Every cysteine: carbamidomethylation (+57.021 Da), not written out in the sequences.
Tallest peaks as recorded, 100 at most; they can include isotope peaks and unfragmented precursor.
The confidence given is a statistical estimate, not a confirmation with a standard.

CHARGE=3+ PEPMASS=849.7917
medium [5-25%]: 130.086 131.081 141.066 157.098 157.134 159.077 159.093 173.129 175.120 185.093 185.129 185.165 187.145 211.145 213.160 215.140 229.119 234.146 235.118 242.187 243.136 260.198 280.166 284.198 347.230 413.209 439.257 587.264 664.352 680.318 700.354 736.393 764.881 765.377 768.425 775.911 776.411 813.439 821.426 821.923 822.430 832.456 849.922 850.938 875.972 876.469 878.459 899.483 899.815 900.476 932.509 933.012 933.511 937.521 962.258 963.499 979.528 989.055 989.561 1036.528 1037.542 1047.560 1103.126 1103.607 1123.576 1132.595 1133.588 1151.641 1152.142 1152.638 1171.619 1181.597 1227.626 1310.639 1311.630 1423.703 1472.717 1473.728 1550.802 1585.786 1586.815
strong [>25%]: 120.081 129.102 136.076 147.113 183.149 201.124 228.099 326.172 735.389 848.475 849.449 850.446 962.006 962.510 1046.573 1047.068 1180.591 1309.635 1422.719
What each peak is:
147.113,y1 +K
260.198,y2 +I
347.230,y3 +S
664.352,y6 +TTD
735.389,y7 +A
979.528,y9 +ML
1036.528,y10 +G
1123.576,y11 +S
1180.591,y12 +G
1309.635,y13 +E
1422.719,y14 +I
1550.802,y15 +K
775.911,y15++
832.456,y16++ +I
875.972,y17++ +S
932.509,y18++ +L
989.055,y19++ +I
1046.573,y20++ +D
1103.126,y21++ +L
1151.641,y22++ +P
159.077,b2 +GT
129.102,y1-H2O
130.086,y1-NH3
242.187,y2-H2O
141.066,b2-H2O
228.099,b3-H2O
776.411,b16-NH3++
131.081,a2
326.172,int. PLD
439.257,int. PLDI
736.393,y7 M+1
876.469,y17++ M+1
933.012,y18++ M+1
933.511,y18++ M+2
989.561,y19++ M+1
1047.068,y20++ M+1
1152.142,y22++ M+1
1152.638,y22++ M+2
1181.597,y12 M+1
1310.639,y13 M+1
Potential peptides:
  GTSPLDILSIKIEGSGMLATTDSIK: high, 99%
Modifications: none
Chemical formula: C110H191N27O39S
Precursor mass error: +0.8 ppm
Share of listed intensity explained: 45%
Cleavages seen: 20 of 24
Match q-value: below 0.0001
Protein's organism: Dicentrarchus labrax
Order not fixed by the main ion series: G1-T2, M17-L18, T20-D22

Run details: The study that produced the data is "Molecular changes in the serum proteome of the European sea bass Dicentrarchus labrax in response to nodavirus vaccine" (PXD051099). Species: Dicentrarchus labrax. Experimental condition: material: blood serum. Proteolysis was carried out with trypsin. The data come from Orbitrap Exploris 480.